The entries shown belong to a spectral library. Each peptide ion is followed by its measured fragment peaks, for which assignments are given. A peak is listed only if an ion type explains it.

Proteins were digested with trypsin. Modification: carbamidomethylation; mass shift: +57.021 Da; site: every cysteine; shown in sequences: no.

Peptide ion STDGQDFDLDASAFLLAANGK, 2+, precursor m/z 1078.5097
(171.076 11) b(2)-H2O
(173.056 12) internal DG
(186.123 28) y(2)-H2O
(189.087 13) b(2)
(204.134 35) y(2)
(244.092 12) internal QD
(286.102 13) b(3)-H2O
(301.115 43) internal DGQ
(301.150 36) y(3)-NH3
(318.177 50) y(3)
(372.189 12) y(4)-NH3
(378.126 11) internal DFD
(389.212 70) y(4)
(443.231 13) y(5)-NH3
(460.254 100) y(5)
(573.337 56) y(6)
(604.221 13) b(6)
(686.416 33) y(7)
(991.552 30) y(10)
(1062.589 14) y(11)
(1177.619 45) y(12)
(1290.683 11) y(13)
Match confidence: near certain